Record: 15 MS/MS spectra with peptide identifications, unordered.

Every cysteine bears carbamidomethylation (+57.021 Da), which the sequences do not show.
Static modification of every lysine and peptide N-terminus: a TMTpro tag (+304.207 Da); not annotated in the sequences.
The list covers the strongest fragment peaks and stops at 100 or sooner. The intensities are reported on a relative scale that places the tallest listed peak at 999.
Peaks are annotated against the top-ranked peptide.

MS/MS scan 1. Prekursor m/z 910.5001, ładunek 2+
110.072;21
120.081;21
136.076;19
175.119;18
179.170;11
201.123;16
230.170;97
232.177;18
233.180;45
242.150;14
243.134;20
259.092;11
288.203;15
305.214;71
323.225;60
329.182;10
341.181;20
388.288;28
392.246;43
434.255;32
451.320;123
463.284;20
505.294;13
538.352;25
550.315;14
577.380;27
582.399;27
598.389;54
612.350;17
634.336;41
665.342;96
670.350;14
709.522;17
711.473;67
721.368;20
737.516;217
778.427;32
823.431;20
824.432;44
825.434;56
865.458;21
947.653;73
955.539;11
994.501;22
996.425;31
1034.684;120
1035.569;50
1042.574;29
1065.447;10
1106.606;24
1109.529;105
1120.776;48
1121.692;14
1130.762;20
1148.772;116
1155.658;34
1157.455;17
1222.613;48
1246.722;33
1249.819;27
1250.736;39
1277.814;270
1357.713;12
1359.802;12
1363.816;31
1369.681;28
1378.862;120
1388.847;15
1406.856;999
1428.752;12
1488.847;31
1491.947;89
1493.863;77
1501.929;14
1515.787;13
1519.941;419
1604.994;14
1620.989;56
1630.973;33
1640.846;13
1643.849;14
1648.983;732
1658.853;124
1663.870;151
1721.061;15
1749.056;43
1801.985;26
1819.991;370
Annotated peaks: Imm-F 120.081, cleaved tag 305.214, b1 392.246, y1 451.320, b2 463.284, b3 550.315, y2 598.389, b4 665.342, y9-H2O++ 670.350, y3 711.473, b5 778.427, b6 865.458, y5 955.539, b7 994.501, y6 1042.574, b8 1109.529, y7 1155.658, b9 1222.613, y9 1357.713, b10 1369.681, y10 1428.752, precursor 1819.991
Peptide: SASDLSEDLFK [high]
Error: -0.2 ppm; Intensity explained: 20%; Order taken from the database: none

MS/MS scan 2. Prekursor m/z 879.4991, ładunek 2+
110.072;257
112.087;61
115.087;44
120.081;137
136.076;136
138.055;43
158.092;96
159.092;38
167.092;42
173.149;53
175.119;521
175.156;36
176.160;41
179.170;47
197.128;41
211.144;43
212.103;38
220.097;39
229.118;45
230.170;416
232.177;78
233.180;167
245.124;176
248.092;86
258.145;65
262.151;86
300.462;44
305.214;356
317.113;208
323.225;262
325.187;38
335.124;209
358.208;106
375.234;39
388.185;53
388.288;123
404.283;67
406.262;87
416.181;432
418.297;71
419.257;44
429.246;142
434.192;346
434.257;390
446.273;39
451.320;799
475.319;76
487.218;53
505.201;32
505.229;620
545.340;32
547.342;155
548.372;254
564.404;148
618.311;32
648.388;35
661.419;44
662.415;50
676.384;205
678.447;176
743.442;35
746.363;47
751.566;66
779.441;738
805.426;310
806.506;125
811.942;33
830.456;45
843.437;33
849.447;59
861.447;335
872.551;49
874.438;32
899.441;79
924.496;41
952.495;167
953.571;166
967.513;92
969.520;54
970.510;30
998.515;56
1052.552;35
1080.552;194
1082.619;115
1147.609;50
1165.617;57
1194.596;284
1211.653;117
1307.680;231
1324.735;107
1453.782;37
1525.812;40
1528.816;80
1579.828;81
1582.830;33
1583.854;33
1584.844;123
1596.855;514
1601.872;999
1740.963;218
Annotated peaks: Imm-F 120.081, cleaved tag 305.214, a1 406.262, b1 434.257, y1 451.320, b2 547.342, y2 564.404, a3 648.388, y3-NH3 661.419, b3 676.384, y3 678.447, b4 805.426, y4 806.506, a5 924.496, b5 952.495, y5 953.571, a6 1052.552, b6 1080.552, y6 1082.619, b7 1194.596, y7 1211.653, b8 1307.680, y8 1324.735
Peptide: EIEEFQNLK [very high]
Error: -1.1 ppm; Intensity explained: 30%; Order taken from the database: none

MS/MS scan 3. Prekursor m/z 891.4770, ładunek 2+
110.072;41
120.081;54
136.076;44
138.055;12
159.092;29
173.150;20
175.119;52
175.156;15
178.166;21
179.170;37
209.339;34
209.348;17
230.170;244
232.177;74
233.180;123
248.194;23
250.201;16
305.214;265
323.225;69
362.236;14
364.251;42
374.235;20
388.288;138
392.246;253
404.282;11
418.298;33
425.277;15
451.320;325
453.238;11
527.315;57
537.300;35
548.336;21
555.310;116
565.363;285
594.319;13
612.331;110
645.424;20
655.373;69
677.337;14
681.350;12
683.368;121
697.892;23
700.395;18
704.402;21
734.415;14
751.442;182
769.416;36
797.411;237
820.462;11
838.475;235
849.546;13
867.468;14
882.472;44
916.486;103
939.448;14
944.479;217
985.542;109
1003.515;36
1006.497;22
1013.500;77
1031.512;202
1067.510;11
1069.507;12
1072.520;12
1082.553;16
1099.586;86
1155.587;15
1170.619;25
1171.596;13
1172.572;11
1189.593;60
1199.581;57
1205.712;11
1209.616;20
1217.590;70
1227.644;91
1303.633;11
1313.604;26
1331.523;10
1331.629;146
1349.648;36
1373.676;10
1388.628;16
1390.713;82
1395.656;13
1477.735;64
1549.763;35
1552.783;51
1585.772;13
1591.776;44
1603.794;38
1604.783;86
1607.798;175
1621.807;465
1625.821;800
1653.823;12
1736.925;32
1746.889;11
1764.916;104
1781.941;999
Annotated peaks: Imm-F 120.081, Imm-Y 136.076, Imm-W 159.092, cleaved tag 305.214, a1 364.251, b1 392.246, y1 451.320, a2 527.315, b2-H2O 537.300, y2-NH3 548.336, b2 555.310, y2 565.363, b3-H2O 594.319, b3 612.331, a4 655.373, b4 683.368, y3-NH3 734.415, y3 751.442, a5 769.416, b5 797.411, y4-H2O 820.462, y4 838.475, precursor-H2O++ 882.472, a6 916.486, b6 944.479, y5 985.542, a7 1003.515, b7-H2O 1013.500, b7 1031.512, y6-NH3 1082.553, y6 1099.586, y7 1170.619, a8 1189.593, b8-H2O 1199.581, b8 1217.590, y8 1227.644, a9 1303.633, b9 1331.629, y9-NH3 1373.676, y9 1390.713, precursor 1781.941
Peptide: SYGANFSWNK [very high]
Error: +0.0 ppm; Intensity explained: 60%; Order taken from the database: none

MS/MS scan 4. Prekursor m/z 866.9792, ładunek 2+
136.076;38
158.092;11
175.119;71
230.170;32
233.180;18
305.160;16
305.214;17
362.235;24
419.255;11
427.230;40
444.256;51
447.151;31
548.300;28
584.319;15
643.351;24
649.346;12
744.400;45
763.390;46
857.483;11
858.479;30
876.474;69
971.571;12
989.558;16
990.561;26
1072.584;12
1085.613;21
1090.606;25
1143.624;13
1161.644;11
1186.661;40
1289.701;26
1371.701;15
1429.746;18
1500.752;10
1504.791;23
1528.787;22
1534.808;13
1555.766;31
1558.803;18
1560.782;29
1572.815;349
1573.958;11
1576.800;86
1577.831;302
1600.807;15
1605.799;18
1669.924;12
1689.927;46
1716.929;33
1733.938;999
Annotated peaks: y1-NH3 158.092, y1 175.119, cleaved tag 305.214, b1 362.235, b2 419.255, y4-NH3 427.230, y4 444.256, b3 548.300, y6 643.351, b4 649.346, y7 744.400, b5 763.390, y8 857.483, b6 876.474, b7 989.558, b8 1090.606, b9-H2O 1143.624, b9 1161.644, b10 1289.701
Peptide: GGETNLITAQPTAR [very high]
Error: -0.1 ppm; Intensity explained: 19%; Order taken from the database: P11-A13

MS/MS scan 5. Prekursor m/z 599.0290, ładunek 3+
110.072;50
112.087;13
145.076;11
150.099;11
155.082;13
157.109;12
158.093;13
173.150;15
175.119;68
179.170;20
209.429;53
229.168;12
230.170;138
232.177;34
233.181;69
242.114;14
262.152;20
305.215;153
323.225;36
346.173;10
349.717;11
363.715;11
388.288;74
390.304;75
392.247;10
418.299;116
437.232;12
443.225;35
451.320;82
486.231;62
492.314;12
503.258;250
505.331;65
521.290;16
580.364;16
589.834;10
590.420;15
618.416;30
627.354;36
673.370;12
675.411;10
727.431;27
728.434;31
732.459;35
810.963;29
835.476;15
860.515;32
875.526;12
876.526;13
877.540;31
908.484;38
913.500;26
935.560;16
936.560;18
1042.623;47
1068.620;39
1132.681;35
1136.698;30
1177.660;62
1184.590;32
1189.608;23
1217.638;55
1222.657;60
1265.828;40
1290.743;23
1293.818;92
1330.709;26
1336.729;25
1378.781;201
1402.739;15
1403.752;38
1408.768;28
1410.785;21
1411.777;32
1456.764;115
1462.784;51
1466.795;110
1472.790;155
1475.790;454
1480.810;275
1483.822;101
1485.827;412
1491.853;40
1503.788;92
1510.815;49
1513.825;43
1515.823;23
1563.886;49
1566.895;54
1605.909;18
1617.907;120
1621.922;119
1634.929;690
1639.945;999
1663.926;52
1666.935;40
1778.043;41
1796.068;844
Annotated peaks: Imm-R-NH3 112.087, y1-H2O 157.109, y1-NH3 158.093, y1 175.119, y2 262.152, cleaved tag 305.215, a1 390.304, b1 418.299, y5-NH3 486.231, y5 503.258, b2 505.331, a3 590.420, b3 618.416, b4 732.459, b5 860.515, y6 935.560, y6 isotope 936.560, y8 1177.660, y9 1290.743
Peptide: ISINQKPGSSR [high]
Error: +2.4 ppm; Intensity explained: 14%; Order taken from the database: P7-S9

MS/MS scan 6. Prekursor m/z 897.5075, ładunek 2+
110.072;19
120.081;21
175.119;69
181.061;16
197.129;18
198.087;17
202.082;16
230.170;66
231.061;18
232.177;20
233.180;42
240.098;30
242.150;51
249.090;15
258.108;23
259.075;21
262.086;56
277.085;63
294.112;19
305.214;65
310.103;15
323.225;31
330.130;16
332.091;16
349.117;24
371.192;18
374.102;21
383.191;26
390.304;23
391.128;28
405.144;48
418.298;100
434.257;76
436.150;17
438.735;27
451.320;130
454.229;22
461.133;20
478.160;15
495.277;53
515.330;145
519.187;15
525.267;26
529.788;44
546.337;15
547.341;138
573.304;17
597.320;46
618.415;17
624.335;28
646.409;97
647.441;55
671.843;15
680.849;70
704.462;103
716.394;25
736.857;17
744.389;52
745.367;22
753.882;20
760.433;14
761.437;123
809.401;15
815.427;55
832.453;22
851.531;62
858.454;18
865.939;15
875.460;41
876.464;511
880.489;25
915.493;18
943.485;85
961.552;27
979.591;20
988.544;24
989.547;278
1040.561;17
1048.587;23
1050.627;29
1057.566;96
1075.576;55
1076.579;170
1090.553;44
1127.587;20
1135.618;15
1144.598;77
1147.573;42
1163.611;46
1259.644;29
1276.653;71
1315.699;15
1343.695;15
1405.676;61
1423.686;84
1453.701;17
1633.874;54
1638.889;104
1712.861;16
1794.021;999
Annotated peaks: Imm-F 120.081, cleaved tag 305.214, b1 434.257, y1 451.320, b2 597.320, y3 647.441, y4 704.462, a3 716.394, b3 744.389, b4 815.427, y5 851.531, a5 915.493, b5 943.485, y6 979.591, y7 1050.627, b6 1090.553, b7 1147.573, a9 1315.699, b9 1343.695
Peptide: EYFAQFGPVK [high]
Error: -0.3 ppm; Intensity explained: 16%; Order taken from the database: P8-V9

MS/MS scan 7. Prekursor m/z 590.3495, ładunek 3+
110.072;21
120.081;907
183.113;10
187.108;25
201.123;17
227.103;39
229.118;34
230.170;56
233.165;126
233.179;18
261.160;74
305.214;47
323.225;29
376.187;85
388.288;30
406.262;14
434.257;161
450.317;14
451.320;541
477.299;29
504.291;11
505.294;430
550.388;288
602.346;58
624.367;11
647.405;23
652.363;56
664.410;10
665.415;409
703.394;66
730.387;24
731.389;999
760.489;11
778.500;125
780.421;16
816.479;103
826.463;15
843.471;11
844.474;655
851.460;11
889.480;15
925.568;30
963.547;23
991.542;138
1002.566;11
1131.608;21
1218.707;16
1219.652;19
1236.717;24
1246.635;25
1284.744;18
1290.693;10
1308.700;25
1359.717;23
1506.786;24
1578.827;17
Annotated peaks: Imm-F 120.081, int(LD-CO) 201.123, int(PE) 227.103, int(LD) 229.118, int(IF-CO) 233.165, int(IF) 261.160, cleaved tag 305.214, int(FLD) 376.187, a1 406.262, b1 434.257, y1 451.320, a2 477.299, b2 505.294, y2 550.388, b3 602.346, y8-NH3++ 624.367, y3-H2O 647.405, y3 665.415, a4 703.394, b4 731.389, y4-H2O 760.489, y4 778.500, a5 816.479, b5-H2O 826.463, b5 844.474, y5 925.568, a6 963.547, b6 991.542, b8 1219.652
Peptide: EAPEIFLDVK [very high]
Error: -0.1 ppm; Intensity explained: 91%; Order taken from the database: none

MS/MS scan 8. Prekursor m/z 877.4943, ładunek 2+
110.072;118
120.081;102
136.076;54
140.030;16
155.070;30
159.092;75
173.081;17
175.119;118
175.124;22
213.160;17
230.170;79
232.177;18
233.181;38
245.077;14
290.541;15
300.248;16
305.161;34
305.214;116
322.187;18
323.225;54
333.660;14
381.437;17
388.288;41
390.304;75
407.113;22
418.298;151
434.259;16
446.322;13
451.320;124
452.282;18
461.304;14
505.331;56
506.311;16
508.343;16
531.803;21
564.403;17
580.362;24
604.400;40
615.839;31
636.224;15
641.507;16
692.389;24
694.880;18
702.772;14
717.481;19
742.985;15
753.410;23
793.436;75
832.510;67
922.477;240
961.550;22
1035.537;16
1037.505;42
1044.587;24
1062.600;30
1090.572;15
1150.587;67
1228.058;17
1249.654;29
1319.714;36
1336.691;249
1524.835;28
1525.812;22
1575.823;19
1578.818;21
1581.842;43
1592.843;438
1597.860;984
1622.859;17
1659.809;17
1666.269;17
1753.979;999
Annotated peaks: Imm-F 120.081, Imm-W 159.092, y1 175.119, y2-NH3 305.161, cleaved tag 305.214, y2 322.187, a1 390.304, b1 418.298, b2 505.331, y4 506.311, b3 604.400, y5 692.389, b4 717.481, y6 793.436, b5 832.510, y7 922.477, b6 961.550, y8 1037.505, b7-H2O 1044.587, b7 1062.600, y9 1150.587, y10 1249.654, b9 1319.714, y11 1336.691, precursor 1753.979
Peptide: ISVLDETWAIFR [very high]
Error: +0.3 ppm; Intensity explained: 51%; Order taken from the database: none

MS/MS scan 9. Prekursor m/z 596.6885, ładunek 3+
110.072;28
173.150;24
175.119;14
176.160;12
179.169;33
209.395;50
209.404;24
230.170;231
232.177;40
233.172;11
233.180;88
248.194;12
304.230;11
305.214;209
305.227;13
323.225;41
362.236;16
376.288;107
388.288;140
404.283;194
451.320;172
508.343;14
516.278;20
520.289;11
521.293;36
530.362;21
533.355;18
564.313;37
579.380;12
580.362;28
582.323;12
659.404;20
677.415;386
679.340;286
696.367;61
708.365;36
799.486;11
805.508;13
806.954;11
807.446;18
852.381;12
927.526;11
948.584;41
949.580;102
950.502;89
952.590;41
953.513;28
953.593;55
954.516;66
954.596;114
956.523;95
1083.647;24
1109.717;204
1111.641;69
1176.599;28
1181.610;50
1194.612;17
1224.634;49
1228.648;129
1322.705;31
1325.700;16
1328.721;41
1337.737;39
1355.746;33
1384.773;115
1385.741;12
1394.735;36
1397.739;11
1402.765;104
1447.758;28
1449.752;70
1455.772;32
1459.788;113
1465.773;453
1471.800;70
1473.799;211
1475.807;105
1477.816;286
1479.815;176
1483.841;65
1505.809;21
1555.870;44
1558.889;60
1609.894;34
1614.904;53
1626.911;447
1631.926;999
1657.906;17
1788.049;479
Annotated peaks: cleaved tag 305.214, a1 376.288, b1 404.283, y1 451.320, b2 564.313, y2 580.362, y3-H2O 659.404, y3 677.415, b3 679.340, int(CDK) 708.365, a4 1083.647, y4 1109.717, b4 1111.641, b6 1337.737, y6 1384.773, precursor 1788.049
Peptide: VCDKPEK [very high]
Error: +0.2 ppm; Intensity explained: 30%; Order taken from the database: none

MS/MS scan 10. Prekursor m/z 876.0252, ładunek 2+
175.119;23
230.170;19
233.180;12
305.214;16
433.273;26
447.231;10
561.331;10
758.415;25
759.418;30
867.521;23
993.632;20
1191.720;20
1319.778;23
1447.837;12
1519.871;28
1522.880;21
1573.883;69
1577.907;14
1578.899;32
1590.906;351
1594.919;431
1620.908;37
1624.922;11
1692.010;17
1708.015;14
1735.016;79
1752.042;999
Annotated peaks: y1 175.119, cleaved tag 305.214, b1 433.273, y4 447.231, b2 561.331, y7 758.415, b3 993.632
Peptide: QQKPTLSGQR [high]
Error: +0.7 ppm; Intensity explained: 6%; Order taken from the database: P4-L6, S7-Q9

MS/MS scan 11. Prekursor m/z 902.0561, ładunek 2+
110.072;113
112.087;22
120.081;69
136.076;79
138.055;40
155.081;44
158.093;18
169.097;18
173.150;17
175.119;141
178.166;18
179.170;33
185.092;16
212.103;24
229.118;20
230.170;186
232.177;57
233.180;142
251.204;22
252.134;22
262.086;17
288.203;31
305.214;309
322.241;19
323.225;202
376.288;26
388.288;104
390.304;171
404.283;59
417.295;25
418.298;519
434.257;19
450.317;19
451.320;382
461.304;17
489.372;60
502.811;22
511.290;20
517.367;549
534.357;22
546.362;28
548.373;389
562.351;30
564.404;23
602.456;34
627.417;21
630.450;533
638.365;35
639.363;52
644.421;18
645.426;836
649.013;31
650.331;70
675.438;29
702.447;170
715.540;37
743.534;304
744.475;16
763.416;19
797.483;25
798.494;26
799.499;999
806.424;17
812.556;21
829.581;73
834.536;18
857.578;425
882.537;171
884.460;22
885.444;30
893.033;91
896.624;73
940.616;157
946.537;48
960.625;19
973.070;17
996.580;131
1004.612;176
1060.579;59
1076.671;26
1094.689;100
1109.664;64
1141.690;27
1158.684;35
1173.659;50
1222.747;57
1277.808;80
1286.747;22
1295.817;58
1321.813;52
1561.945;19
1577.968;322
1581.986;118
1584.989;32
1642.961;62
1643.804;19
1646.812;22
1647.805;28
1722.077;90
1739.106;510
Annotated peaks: int(PG) 155.081, int(PGP) 252.134, int(NM(ox)) 262.086, cleaved tag 305.214, a1 390.304, b1 418.298, y1 451.320, a2 489.372, b2 517.367, y2 548.373, a3 602.456, y3-H2O 627.417, b3 630.450, y3 645.426, y4 702.447, a4 715.540, b4 743.534, y5 799.499, a5 829.581, b5 857.578, y6-CH4SO 882.537, b6-CH4SO 940.616, y6 946.537, y7-CH4SO 996.580, b6 1004.612, y7 1060.579, b8-CH4SO 1094.689, y8-CH4SO 1109.664, b8 1158.684, y8 1173.659, y9-CH4SO 1222.747, y9 1286.747, y10-CH4SO 1321.813
Peptide: LVLLNM(ox)PGPPK [very high]
Error: -0.5 ppm; Intensity explained: 65%; Order taken from the database: none

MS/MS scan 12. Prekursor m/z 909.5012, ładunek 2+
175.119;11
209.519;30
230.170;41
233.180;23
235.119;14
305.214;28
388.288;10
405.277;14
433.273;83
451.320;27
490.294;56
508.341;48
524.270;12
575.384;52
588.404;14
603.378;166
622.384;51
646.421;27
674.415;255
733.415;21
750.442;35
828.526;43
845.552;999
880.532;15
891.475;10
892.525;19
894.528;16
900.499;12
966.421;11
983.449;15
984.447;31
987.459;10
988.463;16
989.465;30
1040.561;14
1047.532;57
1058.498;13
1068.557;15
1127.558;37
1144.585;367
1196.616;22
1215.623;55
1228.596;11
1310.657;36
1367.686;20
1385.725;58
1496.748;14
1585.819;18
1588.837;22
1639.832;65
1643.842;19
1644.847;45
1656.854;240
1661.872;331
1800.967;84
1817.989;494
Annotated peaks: cleaved tag 305.214, a1 405.277, b1 433.273, y1 451.320, b2 490.294, y2 508.341, y6++ 524.270, a3 575.384, b3 603.378, y3 622.384, a4 646.421, b4 674.415, y4-NH3 733.415, y4 750.442, precursor-H2O++ 900.499, a7 1040.561, y6 1047.532, b7 1068.557, y7-NH3 1127.558, y7 1144.585, b8 1196.616, y8 1215.623, b9 1310.657, b10 1367.686, y10 1385.725, precursor 1817.989
Peptide: QGLAPHCQNGK [very high]
Error: +0.8 ppm; Intensity explained: 48%; Order taken from the database: H6-C7

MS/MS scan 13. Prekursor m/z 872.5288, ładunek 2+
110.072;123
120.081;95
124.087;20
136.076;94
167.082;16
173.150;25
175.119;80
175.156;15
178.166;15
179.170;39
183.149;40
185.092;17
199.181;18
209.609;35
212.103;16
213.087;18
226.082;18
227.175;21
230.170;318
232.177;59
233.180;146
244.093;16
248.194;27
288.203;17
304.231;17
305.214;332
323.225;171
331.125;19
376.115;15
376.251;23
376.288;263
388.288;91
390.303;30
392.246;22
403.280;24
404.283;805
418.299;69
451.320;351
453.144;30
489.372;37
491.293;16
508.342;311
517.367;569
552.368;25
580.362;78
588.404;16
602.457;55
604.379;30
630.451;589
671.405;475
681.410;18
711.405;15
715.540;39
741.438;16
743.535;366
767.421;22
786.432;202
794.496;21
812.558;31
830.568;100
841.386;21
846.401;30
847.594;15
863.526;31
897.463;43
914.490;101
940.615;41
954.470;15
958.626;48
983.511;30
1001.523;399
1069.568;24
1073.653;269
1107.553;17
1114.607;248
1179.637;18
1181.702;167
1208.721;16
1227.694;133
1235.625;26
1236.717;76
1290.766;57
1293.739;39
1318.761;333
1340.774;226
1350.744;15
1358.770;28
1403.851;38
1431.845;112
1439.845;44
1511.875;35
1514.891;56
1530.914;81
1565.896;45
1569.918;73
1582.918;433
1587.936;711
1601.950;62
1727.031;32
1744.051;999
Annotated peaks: Imm-Y 136.076, int(LL-CO) 199.181, int(LL) 227.175, int(QD) 244.093, cleaved tag 305.214, int(SQD) 331.125, a1 376.288, b1 404.283, y1 451.320, a2 489.372, y2 508.342, b2 517.367, a3 602.457, b3 630.451, y3 671.405, a4 715.540, b4 743.535, y4 786.432, b5-H2O 812.558, b5 830.568, precursor-H2O++ 863.526, y5-NH3 897.463, y5 914.490, b6-H2O 940.615, b6 958.626, y6-H2O 983.511, y6 1001.523, b7 1073.653, y7 1114.607, a8 1208.721, y8 1227.694, b8 1236.717, b9 1293.739, y9 1340.774, precursor 1744.051
Peptide: VLLLSQDYGK [very high]
Error: +0.2 ppm; Intensity explained: 63%; Order taken from the database: none

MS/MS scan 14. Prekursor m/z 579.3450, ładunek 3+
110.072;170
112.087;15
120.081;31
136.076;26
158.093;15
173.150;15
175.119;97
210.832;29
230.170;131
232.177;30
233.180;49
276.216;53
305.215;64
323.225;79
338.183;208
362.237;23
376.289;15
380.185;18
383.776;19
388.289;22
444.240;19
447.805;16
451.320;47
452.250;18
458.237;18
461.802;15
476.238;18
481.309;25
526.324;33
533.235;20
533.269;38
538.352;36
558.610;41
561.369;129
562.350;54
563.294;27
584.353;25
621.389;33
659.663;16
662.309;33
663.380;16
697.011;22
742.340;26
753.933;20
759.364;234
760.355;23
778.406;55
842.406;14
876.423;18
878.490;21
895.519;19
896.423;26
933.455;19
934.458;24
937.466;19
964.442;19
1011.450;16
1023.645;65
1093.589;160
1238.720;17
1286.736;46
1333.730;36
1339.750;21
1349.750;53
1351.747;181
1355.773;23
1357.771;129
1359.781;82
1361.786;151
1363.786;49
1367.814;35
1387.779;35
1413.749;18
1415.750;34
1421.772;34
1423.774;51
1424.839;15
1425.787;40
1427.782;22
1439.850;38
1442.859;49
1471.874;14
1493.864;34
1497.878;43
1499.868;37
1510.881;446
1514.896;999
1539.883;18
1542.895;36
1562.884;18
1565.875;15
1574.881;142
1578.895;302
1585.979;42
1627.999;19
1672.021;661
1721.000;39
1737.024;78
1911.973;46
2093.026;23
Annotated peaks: cleaved tag 305.215, b1 362.237, y1 451.320, b3++ 461.802, b4++ 526.324, y2 538.352, y3-CH4SO 621.389, y5-CH4SO 878.490, y6-NH3 1357.771
Peptide: GKQEM(ox)SK [high]
Error: +0.7 ppm; Intensity explained: 6%; Order taken from the database: K2-Q3

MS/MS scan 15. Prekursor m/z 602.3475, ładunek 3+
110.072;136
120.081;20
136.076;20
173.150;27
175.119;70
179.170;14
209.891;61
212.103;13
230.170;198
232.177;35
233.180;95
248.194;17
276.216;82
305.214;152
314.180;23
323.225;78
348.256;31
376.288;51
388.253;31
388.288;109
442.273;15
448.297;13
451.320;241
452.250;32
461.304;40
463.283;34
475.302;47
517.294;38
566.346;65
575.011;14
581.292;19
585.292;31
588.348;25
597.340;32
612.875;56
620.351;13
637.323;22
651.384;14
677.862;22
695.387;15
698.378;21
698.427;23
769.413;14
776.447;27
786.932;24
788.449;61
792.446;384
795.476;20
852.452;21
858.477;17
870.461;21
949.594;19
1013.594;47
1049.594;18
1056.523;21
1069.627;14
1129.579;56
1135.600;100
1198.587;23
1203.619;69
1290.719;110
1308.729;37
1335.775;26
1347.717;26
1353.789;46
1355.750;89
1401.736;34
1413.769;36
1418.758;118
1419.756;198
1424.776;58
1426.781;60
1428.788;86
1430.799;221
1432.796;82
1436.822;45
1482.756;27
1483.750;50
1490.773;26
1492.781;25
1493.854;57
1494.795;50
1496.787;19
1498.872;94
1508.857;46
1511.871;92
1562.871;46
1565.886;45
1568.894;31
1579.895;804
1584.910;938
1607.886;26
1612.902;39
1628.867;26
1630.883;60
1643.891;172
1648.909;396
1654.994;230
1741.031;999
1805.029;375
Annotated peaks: cleaved tag 305.214, y1 451.320, b1 452.250, b2-CH4SO 517.294, y2 566.346, b2 581.292, y5++ 612.875, b5++ 620.351, b6++ 677.862, y3 695.387, y4 792.446, b3-CH4SO 949.594, b3 1013.594, b6-CH4SO 1290.719, y6-H2O 1335.775, y6 1353.789, precursor 1805.029
Peptide: M(ox)EKPEDK [high]
Error: -0.9 ppm; Intensity explained: 18%; Order taken from the database: none

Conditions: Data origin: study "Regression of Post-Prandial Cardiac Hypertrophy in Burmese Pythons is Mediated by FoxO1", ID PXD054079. Taxon: Python bivittatus. Protease used: trypsin. The peptides were measured on Q Exactive HF-X. These are deconvoluted peaks, so an ion of higher charge, the precursor included, can appear at its 1+ m/z.